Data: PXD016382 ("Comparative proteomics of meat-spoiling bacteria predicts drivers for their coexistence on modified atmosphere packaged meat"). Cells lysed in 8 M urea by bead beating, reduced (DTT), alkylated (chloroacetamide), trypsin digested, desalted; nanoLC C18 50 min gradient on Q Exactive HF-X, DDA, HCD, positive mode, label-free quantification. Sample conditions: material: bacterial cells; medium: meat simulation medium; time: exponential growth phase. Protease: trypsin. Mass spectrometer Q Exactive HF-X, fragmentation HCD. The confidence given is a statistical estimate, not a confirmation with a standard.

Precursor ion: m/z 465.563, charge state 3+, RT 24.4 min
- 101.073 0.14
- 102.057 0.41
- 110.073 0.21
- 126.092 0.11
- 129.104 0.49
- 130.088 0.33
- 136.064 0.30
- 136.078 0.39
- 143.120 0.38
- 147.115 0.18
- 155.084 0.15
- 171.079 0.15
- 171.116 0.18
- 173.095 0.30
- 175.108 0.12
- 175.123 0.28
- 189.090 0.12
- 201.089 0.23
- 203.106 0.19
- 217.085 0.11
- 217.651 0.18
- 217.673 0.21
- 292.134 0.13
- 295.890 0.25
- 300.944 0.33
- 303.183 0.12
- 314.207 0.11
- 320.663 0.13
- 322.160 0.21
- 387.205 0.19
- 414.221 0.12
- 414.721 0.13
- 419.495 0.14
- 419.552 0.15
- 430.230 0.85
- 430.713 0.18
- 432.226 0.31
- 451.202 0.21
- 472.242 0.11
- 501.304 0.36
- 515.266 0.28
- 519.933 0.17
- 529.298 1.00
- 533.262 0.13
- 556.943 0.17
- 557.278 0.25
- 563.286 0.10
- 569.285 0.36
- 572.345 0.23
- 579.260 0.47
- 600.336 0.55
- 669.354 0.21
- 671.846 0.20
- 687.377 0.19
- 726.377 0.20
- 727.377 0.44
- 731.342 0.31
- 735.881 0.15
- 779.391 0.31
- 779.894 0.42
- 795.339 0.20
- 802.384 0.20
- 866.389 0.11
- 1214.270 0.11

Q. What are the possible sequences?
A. RAMAVASEQEM(ox)R
Match confidence: very strong, 99%

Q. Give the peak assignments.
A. Q immonium at 101.07, E immonium at 102.06, y1+ at 175.12, y2+ at 322.16, y3-CH4SO+ at 387.21, b4+ at 430.23, y3+ at 451.20, a5+ at 501.30, y4-CH4SO+ at 515.27, b5+ at 529.30, a6+ at 572.35, y4+ at 579.26, b6+ at 600.34, b7-H2O+ at 669.35, b7+ at 687.38, y6-CH4SO+ at 731.34, y6+ at 795.34, y7-CH4SO+ at 802.38

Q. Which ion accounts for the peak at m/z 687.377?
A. That peak, m/z 687.377, is b7+: the first 7 residues (RAMAVAS), charge 1+.

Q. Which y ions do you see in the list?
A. y1, y2, y3, y4 and y6.

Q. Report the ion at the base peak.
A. The peak at m/z 529.298 belongs to b5+, i.e. the first 5 residues (RAMAV), charge 1+.

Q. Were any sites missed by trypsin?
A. It contains 1, located after R1.